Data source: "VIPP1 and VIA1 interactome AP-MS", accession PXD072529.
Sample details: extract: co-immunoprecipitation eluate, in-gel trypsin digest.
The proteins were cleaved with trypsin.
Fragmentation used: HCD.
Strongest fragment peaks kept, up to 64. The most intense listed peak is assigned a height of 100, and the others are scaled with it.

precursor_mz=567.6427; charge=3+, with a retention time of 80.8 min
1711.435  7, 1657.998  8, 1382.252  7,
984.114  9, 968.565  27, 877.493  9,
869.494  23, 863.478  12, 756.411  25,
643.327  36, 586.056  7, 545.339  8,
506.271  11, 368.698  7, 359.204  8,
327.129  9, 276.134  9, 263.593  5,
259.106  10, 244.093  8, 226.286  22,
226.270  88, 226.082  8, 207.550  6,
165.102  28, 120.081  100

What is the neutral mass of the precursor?
Evaluating 3 × (m/z − 1.00728) gives 1699.906 Da.

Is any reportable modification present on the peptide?
Negative.

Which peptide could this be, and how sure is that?
FQNETIVLIHFSPR
Estimated confidence: confident
Lower-ranked matches: none

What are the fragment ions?
- immonium F, 120.08
- int. NE-H2O, 226.08
- int. NE, 244.09
- b2-NH3, 259.11
- b2, 276.13
- y3, 359.20
- y4, 506.27
- y5, 643.33
- y6, 756.41
- y7, 869.49
- y8, 968.57

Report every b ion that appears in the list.
b2.